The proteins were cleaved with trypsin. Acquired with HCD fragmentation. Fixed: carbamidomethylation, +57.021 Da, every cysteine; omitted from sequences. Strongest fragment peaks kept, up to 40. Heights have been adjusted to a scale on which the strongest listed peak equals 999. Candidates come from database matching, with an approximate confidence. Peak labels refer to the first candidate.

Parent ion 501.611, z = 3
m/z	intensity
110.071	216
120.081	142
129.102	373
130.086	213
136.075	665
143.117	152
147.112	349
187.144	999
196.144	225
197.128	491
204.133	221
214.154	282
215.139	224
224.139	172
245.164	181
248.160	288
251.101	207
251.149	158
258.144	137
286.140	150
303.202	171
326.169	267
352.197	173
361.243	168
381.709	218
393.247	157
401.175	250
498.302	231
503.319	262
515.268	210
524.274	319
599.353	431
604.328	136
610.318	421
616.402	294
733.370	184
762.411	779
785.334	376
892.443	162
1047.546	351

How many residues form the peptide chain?
It has 13 residues.

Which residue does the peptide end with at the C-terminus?
Residue: lysine (K).

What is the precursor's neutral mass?
It is 1501.811 Da, since (m/z − 1.00728) × 3 gives that value.

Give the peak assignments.
ion	m/z
y1 +K	147.112
y2 +T	248.160
y3 +I	361.243
y4 +H	498.302
y5 +T	599.353
y6 +Y	762.411
y6^2+	381.709
y9 +N[+0.9840]GI	1047.546
y9^2+	524.274
y1-H2O	129.102
y1-NH3	130.086
y9-H2O^2+	515.268
b2-H2O	224.139
b3-NH3	326.169
b6-H2O	610.318
a2	214.154
internal LT-CO	187.144
internal LT-H2O	197.128
internal LT	215.139
internal HI	251.149
internal LN[+0.9840]G	286.140
internal THI	352.197
H immonium	110.071
Y immonium	136.075

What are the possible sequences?
QLTLN[+0.9840]GIYTHITK
Match confidence: very strong
Another precursor seems to contribute: RDEPTGEVLSLVGK (3+), giving y2 204.133, y3 303.202, b3 401.175, y5 503.319, y6 616.402, b7 785.334